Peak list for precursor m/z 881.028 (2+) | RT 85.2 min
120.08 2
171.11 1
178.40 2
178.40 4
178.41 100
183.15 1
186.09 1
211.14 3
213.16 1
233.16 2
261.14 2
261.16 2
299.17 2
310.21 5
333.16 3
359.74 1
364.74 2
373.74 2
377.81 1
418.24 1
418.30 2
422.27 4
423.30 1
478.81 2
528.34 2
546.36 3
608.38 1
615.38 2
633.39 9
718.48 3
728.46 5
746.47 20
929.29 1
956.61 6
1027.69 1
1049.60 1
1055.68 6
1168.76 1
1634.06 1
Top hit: (+304.21)-IQSIPLVIGQFLE
Estimated confidence: confident, 99%
Elemental formula: C77[13C]7H138N16[15N]2O22
Calculated mass: 1760.0409 Da
Intensity explained: 37%
Bonds covered: 8 of 12
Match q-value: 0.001
Source protein: 26S proteasome regulatory subunit 6B (PSMC4, P43686)
Cleavage: one end was not made by the enzyme
Order taken from the database: P5-L6, G9-F11, L12-E13
Interpreted peaks: y(2) (261.14), b(1) (418.30), b(2) (546.36), b(3) (633.39), b(4) (746.47), b(6) (956.61), b(7) (1055.68), b(8) (1168.76), b(2)-H2O (528.34), b(3)-H2O (615.38), b(4)-H2O (728.46), a(4) (718.48), a(7) (1027.69), IGQ internal (299.17), PLV internal (310.21), GQF internal (333.16), IPLV internal (423.30), PLVIGQ internal (608.38), imm. F (120.08)

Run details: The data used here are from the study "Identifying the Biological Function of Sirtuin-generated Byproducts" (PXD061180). Sample origin: Homo sapiens. The sample: strain: HCT116; material: cell lysate; extract: soluble fraction after 48-58 °C heat gradient; multiplexed treatments: water control, O-acetyl-ADP-ribose, ADP-ribose, nicotinamide, NAD, AMP (1 mM each). Proteins were cut into peptides with trypsin. Spectra were recorded on Orbitrap Fusion Lumos using HCD fragmentation.